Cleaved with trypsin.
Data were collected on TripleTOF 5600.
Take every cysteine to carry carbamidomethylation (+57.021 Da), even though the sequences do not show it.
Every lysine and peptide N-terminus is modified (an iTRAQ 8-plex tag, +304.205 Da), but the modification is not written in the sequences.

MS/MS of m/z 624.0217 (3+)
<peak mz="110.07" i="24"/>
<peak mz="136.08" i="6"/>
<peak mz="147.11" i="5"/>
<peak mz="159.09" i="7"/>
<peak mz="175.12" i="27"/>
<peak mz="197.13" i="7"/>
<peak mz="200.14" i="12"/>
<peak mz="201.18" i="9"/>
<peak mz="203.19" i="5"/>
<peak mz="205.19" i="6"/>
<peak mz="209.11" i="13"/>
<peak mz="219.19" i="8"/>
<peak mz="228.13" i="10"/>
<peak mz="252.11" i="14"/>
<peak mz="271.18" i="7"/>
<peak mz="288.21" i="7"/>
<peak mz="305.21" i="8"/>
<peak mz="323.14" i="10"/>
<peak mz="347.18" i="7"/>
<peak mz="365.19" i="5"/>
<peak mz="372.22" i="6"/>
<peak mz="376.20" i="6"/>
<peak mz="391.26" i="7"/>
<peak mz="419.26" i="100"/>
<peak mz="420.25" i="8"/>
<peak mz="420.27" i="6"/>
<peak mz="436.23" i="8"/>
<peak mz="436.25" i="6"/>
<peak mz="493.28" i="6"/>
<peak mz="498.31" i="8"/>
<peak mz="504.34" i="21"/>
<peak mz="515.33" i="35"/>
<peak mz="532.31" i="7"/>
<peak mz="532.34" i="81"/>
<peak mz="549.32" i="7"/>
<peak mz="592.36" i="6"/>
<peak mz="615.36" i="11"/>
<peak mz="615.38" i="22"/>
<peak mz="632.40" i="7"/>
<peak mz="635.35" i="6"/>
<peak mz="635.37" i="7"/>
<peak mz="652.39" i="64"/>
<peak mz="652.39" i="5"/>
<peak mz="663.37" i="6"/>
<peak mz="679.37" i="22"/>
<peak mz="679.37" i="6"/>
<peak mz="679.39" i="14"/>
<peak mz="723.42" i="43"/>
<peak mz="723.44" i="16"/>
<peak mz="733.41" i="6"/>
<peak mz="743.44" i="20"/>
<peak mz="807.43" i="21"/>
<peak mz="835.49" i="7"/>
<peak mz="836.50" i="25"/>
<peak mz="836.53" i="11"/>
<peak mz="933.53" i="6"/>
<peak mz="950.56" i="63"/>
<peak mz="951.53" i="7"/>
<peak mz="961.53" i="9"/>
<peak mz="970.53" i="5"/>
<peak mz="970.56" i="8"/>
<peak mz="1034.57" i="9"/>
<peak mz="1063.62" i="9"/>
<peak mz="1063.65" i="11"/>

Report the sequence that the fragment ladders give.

The precursor has m/z 624.0217 and charge 3+, which gives a neutral mass of 1869.043 Da.

y series (read from the C-terminus; start 19.018, water plus a proton):
y1 175.12: +156.10 = R
y2 288.21: +113.09 = L/I
y4 515.33: +227.12 = a gap that fits A + R, or L/I + N, or Q + V (order open)
y5 652.39: +137.06 = H
y6 723.42: +71.03 = A
y7 836.50: +113.08 = L/I
y8 950.56: +114.06 = N
y9 1063.65: +113.09 = L/I
Subtract the last y ion from the whole peptide (MH+): 806.40 = a gap of unknown composition

b series, read from the N-terminus, starting from a proton (1.007):
b1 419.26: +418.25 = N with the terminal +304.21
b2 532.34: +113.08 = L/I
b3 679.37: +147.03 = M(+15.99)
b4 807.43: +128.06 = Q
b6 1034.57: +227.14 = a gap that fits A + R, or L/I + N, or Q + V (order open)

From these steps alone: NLM(+15.99)QLNLAH<gap 227.12>LR. Each L may be isoleucine.

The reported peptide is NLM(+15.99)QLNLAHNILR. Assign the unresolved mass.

NI weighs 227.127, for the gap of 227.12.
Its calculated mass is 1869.056 Da, and the precursor gives 1869.043.

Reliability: near certain
Labelled peaks:
175.12 → y1
288.21 → y2
515.33 → y4
652.39 → y5
723.42 → y6
836.50 → y7
950.56 → y8
1063.65 → y9
532.31 → y9(2+)
419.26 → b1
532.34 → b2
679.37 → b3
807.43 → b4
1034.57 → b6
271.18 → y2-NH3
498.31 → y4-NH3
635.37 → y5-NH3
933.53 → y8-NH3
615.38 → b3-CH4SO
970.56 → b6-CH4SO
391.26 → a1
504.34 → a2
200.14 → int LN-CO
209.11 → int AH
228.13 → int LN
252.11 → int HN
323.14 → int AHN
436.23 → int NLAH
110.07 → imm. H